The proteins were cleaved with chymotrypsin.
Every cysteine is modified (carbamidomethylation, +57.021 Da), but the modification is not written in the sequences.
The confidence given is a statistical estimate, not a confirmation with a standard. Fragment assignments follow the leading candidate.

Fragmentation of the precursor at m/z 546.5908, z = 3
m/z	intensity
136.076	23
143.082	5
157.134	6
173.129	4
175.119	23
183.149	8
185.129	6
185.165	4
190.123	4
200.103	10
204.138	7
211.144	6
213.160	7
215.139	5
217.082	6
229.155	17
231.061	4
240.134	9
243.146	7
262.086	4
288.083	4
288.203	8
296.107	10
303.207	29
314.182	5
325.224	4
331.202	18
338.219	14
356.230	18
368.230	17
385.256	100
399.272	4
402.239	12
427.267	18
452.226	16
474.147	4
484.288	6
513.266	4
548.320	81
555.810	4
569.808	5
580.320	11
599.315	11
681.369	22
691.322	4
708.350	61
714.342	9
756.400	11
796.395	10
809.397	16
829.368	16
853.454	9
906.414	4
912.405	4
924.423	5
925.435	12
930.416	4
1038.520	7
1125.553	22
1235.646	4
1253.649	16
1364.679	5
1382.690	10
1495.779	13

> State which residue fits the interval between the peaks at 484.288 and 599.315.
The gap amounts to 115.027; the matching residue is aspartate (D) at residue mass 115.027.

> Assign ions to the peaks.
385.256	y3
548.320	y4
708.350	y5
136.076	immonium Y
175.119	y1
427.267	b5
356.230	b4
368.230	y3-NH3
809.397	y6
829.368	b9
338.219	b4-H2O
599.315	b7
714.342	b8
288.203	y2
183.149	internal PI-CO
243.146	b3
217.082	internal DT
211.144	internal PI
185.129	internal LA
484.288	b6
157.134	internal LA-CO
924.423	y7
912.405	b10-H2O
399.272	a5
906.414	y7-H2O
262.086	internal TC
930.416	b10
288.083	internal GDD
231.061	internal DD
691.322	y5-NH3

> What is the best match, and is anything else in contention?
GGKLAGDDDTCYPIR (confidence 99%)

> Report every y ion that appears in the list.
y1, y2, y3, y4, y5, y6 and y7.

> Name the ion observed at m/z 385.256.
The peak at m/z 385.256 belongs to y3, i.e. the last 3 residues (PIR), charge 1+.